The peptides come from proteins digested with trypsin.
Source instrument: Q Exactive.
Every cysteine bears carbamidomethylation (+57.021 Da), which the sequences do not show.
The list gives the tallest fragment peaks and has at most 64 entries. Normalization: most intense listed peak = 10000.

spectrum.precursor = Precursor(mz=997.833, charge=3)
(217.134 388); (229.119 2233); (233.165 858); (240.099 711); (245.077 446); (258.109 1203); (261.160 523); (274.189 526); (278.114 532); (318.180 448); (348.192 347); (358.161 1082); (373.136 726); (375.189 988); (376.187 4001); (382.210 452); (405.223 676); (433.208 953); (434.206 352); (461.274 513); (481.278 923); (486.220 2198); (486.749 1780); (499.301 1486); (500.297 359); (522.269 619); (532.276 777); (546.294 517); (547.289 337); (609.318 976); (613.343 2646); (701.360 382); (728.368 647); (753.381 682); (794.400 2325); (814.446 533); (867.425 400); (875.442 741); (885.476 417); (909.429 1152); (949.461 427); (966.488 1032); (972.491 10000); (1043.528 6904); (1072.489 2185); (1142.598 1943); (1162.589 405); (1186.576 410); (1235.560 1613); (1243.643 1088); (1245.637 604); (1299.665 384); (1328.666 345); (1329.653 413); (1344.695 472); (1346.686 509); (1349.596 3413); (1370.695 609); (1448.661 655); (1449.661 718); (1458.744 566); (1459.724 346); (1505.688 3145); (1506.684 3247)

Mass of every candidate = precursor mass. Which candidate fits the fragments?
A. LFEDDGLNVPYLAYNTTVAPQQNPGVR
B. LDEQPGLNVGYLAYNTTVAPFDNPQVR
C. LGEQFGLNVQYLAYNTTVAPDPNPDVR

Answer: B
Looking at matched b and y ions, we get 2 for A, 22 for B and 3 for C.

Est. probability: 0.99
Ions assigned:
b2 229.119
int. EQ-H2O 240.099
int. DE 245.077
int. EQ 258.109
y2 274.189
int. YN 278.114
int. YLA 348.192
b3 358.161
int. DEQ 373.136
int. PGLN 382.210
int. NVGY 434.206
int. PGLNV 481.278
b4 486.220
y8^2 486.749
y4 499.301
y9^2 522.269
y5 613.343
y6 728.368
b7 753.381
b8 867.425
y7 875.442
b9-NH3 949.461
b9 966.488
y8 972.491
y9 1043.528
y10 1142.598
b11 1186.576
y11 1243.643
b12 1299.665
y12 1344.695
b13 1370.695
y13 1458.744